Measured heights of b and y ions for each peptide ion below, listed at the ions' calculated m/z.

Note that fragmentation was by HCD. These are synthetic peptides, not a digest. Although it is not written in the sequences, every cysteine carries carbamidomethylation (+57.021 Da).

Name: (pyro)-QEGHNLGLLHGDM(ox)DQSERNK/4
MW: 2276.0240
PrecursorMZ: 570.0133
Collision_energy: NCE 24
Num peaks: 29
147.113 110 y1
317.169 80 y5++
360.159 70 b7++
381.199 709 y6++
435.162 160 b4
444.858 699 y11+++
482.553 390 y12+++
506.221 60 b14+++
512.230 240 y8++
520.247 110 y13+++
539.255 210 y14+++
541.773 380 b10++
549.205 140 b5
576.949 150 y15+++
598.254 999 y10++
614.964 360 y16+++
627.797 200 b12++
633.331 350 y5
662.289 120 b6
666.784 949 y11++
701.314 180 b13++
710.980 210 b19+++
719.311 310 b7
723.326 160 y12++
758.828 839 b14++
808.378 90 y14++
822.857 70 b15++
832.395 490 b8
945.479 280 b9

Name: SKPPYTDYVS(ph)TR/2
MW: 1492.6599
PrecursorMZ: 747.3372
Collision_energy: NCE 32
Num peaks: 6
175.119 430 y1
216.134 539 b2
276.167 549 y2
313.187 180 b3
639.774 999 y10++
1278.540 120 y10

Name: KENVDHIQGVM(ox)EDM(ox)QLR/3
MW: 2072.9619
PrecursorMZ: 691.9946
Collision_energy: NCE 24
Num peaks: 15
477.705 250 y7++
482.746 999 b8++
511.257 500 b9++
560.791 749 b10++
619.779 500 y10++
634.309 250 b11++
676.321 250 y11++
678.324 250 y5
723.342 749 b6
807.367 500 y6
836.426 500 b7
908.919 500 y15++
954.402 749 y7
973.441 500 y16++
1110.492 500 y9

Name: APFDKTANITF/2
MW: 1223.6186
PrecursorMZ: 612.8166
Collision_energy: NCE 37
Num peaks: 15
166.086 999 y1
169.097 440 b2
267.134 879 y2
316.166 80 b3
423.211 40 b8++
431.193 220 b4
559.287 200 b5
660.335 220 b6
666.346 10 y6
731.372 130 b7
794.441 20 y7
845.415 470 b8
909.468 30 y8
958.499 110 b9
1056.536 30 y9

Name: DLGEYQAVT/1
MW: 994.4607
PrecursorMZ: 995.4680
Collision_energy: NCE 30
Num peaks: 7
229.118 589 b2
286.140 639 b3
415.182 999 b4
578.246 450 b5
706.304 320 b6
777.341 899 b7
876.410 110 b8

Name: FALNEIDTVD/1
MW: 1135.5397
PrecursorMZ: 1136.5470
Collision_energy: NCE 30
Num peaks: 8
219.113 460 b2
233.113 50 y2
332.197 290 b3
446.240 310 b4
575.282 999 b5
688.366 210 b6
803.393 90 b7
904.441 90 b8

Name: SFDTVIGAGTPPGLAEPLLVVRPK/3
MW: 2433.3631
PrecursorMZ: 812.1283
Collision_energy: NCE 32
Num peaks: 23
235.108 70 b2
350.135 60 b3
400.267 20 y3
451.182 90 b4
461.316 10 y8++
499.335 30 y4
550.251 40 b5
598.404 30 y5
694.935 50 y13++
711.488 20 y6
743.461 999 y14++
793.985 20 y15++
822.496 20 y16++
858.014 10 y17++
886.525 40 y18++
921.624 130 y8
943.067 40 y19++
1050.667 30 y9
1121.704 60 y10
1234.788 10 y11
1291.810 20 y12
1388.862 90 y13
1485.915 80 y14

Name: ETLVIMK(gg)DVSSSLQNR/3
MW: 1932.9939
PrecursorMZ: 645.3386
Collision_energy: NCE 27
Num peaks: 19
175.119 100 y1
231.098 180 b2
289.162 110 y2
344.182 230 b3
396.204 40 y7++
417.220 190 y3
443.250 140 b4
530.305 170 y4
617.337 360 y5
624.321 509 y10++
689.841 959 y11++
704.369 490 y6
746.383 999 y12++
759.398 60 b13++
791.401 949 y7
795.917 400 y13++
852.459 230 y14++
890.469 220 y8
1005.496 370 y9